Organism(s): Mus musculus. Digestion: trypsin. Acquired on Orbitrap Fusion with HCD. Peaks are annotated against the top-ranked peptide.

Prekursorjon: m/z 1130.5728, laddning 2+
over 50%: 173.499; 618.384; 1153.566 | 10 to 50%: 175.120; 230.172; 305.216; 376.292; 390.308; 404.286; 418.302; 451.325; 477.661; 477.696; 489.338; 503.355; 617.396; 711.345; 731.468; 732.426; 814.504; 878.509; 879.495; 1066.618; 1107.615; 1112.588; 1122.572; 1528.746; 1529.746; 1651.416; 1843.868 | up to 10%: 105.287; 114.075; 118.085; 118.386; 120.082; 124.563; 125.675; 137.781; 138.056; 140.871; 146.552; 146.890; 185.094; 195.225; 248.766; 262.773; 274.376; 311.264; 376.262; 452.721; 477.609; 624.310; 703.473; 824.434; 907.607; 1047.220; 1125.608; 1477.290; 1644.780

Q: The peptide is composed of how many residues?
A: Length: 17 residues.

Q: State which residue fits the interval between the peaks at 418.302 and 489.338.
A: The spacing of 71.036 matches alanine (A), whose residue mass is 71.037.

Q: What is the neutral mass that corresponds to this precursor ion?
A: The value is 2259.131 Da, the product of (m/z − 1.00728) and 2.

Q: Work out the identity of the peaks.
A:
ion	m/z
y1 +R	175.120
y5	624.310
y6 +S	711.345
y7 +L	824.434
y10 +SQN	1153.566
y13 +FLD	1528.746
b1 +[TMTpro]-L	418.302
b2 +A	489.338
b3 +Q	617.396
b4 +D	732.426
b5 +F	879.495
b7 +LD	1107.615
a1	390.308
imm. F	120.082
whole tag	305.216
y13 13C	1529.746

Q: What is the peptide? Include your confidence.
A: [TMTpro]-LAQDFLDSQNLSAYNTR, 0.90

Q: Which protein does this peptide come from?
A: Dipeptidyl peptidase 3 (Dpp3, Q99KK7), residues 183 to 199 (not unique: other genes encoding it, 1).

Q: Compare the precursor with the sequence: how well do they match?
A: Using the theoretical m/z of 1130.5801, one obtains an error of -6.4 ppm.

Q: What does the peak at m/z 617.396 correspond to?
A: The signal at m/z 617.396 is annotated b3: the first 3 residues (LAQ), charge 1+.

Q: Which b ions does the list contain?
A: b1, b2, b3, b4, b5 and b7.